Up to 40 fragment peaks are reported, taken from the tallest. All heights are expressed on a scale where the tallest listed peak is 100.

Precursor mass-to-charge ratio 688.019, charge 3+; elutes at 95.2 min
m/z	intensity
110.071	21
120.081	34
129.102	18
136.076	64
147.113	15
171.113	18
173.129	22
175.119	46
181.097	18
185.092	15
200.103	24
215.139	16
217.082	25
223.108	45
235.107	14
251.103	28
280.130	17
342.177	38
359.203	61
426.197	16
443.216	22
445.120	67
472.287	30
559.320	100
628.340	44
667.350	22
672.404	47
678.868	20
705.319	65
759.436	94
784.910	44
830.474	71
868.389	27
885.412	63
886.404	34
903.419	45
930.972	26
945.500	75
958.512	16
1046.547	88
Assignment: (cam)-QKEFDPTITDASLSLPSR (65%); else QK(cam)EFDPTITDASLSLPSR (10%)
Precursor neutral mass: 2061.035 Da
Explained peaks (best match): 120.081 (immonium F) | 175.119 (y1) | 185.092 (PS internal) | 215.139 (TI internal) | 217.082 (TD internal) | 342.177 (y3-NH3) | 359.203 (y3) | 426.197 (b3-NH3) | 472.287 (y4) | 559.320 (y5) | 672.404 (y6) | 705.319 (b5) | 759.436 (y7) | 830.474 (y8) | 885.412 (b7-H2O) | 903.419 (b7) | 945.500 (y9) | 1046.547 (y10)

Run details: The analysed material came from Homo sapiens. Sample conditions: material: umbilical artery; treatment: native (not decellularized). The proteins underwent trypsin digestion. Instrument: LTQ; fragmentation: HCD.